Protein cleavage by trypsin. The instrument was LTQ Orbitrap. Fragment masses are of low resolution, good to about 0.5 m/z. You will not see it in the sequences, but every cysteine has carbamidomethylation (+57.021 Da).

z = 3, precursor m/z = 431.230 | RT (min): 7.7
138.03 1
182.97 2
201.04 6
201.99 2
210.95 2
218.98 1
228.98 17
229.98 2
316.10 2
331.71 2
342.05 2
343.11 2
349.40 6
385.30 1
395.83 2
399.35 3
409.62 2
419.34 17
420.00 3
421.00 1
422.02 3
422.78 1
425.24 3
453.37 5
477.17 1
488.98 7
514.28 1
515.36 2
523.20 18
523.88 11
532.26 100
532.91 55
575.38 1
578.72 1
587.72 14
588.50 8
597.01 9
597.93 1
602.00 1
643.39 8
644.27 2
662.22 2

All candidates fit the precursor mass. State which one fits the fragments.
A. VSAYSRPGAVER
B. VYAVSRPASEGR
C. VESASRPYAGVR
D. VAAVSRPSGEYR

Answer: C
The matched b and y ions number 4 for A, 3 for B, 11 for C and 2 for D.

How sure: high
Fragment annotation: y8++ at 453.37; y9++ at 488.98; y10++ at 532.26; y11++ at 597.01; b2 at 228.98; y10-H2O++ at 523.20; y11-H2O++ at 587.72; a2 at 201.04; precursor-H2O+++ at 425.24